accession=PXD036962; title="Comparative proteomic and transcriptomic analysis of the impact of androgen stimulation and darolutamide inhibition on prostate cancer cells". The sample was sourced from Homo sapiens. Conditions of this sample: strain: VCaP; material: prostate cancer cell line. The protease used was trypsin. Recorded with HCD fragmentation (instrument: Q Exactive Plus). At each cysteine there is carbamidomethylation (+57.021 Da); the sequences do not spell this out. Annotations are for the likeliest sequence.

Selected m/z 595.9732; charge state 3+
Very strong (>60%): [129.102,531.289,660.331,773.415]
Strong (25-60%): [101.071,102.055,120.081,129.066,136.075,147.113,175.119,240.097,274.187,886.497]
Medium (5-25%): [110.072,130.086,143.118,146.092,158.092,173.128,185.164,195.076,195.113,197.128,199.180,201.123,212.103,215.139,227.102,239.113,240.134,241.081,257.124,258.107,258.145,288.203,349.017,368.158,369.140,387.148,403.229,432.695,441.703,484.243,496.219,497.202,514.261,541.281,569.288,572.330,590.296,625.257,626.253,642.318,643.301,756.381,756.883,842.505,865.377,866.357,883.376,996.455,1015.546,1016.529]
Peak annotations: 101.071 [a1], 102.055 [imm. E], 158.092 [y1-NH3], 175.119 [y1], 239.113 [b2-H2O], 240.097 [b2-NH3], 240.134 [EK-H2O internal], 257.124 [b2], 258.107 [QE internal], 258.145 [EK internal], 274.187 [y2], 368.158 [b3-NH3], 369.140 [QEE-H2O internal], 387.148 [QEE internal], 403.229 [y3], 441.703 [b7-H2O^2+], 496.219 [b4-H2O], 497.202 [b4-NH3], 514.261 [y4-NH3], 531.289 [y4], 590.296 [parent-NH3^3+], 625.257 [b5-H2O], 642.318 [y5-H2O], 643.301 [y5-NH3], 660.331 [y5], 756.381 [y6-NH3], 756.883 [y12-NH3^2+], 773.415 [y6], 883.376 [b7-NH3], 886.497 [y7], 996.455 [b8-NH3], 1015.546 [y8]
Leading candidate: QQQEEKELLEQEVR (99%)
Modified residues: none | Chemical formula: C74H124N22O29 | Monoisotopic mass: 1784.8905 Da | Precursor error: +4.1 ppm | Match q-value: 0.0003 | From protein: FYVE and coiled-coil domain-containing protein 1 (FYCO1, Q9BQS8) | Position in protein: 496-509 | Measured neutral mass: 1784.898 Da